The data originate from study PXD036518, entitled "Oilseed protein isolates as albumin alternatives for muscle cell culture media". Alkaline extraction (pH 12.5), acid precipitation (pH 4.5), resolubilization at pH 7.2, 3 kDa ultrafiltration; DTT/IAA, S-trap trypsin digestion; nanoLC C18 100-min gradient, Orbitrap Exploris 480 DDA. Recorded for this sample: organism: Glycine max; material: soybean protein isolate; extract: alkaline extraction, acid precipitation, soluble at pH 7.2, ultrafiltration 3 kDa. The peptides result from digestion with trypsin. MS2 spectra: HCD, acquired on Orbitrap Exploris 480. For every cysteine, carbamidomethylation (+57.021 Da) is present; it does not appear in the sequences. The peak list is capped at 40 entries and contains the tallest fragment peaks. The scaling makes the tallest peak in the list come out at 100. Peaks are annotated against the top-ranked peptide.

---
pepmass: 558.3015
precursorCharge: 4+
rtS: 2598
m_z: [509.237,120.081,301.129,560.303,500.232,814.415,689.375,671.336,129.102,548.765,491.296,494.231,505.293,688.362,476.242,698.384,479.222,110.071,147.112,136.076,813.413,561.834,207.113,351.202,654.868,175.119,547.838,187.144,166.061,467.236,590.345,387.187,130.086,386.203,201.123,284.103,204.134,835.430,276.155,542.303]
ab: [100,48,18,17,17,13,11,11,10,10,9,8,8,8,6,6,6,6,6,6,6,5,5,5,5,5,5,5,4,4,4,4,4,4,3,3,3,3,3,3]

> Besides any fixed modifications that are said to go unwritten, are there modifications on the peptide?
None to report.

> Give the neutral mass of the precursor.
Mass (neutral) 2229.177 Da, computed as (m/z − 1.00728) × 4.

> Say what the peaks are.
{"y1 +K": 147.112, "y2 +E": 276.155, "y5 +GVQ": 560.303, "y6 +Q": 688.362, "y7 +F": 835.430, "b4": 542.303, "b9^2+": 505.293, "b10^2+ +I": 561.834, "b11^2+ +G": 590.345, "b12^2+ +E": 654.868, "b13^2+ +S": 698.384, "y1-H2O": 129.102, "y1-NH3": 130.086, "y3-H2O": 386.203, "y3-NH3": 387.187, "y6-NH3": 671.336, "b13-H2O^2+": 689.375, "imm(F)": 120.081}

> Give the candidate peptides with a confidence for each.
{"REQKPLGSIIGESFQGVQEK": "very high, 99%"}

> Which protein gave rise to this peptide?
Seed biotin-containing protein SBP65 (GLYMA_06G283900, A0A0R0JWF4, Glycine max), residues 643 to 662.

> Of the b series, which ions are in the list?
b4, b9, b10, b11, b12 and b13.

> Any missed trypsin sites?
The sequence shows 1: after R1.

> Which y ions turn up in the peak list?
y1, y2, y5, y6 and y7.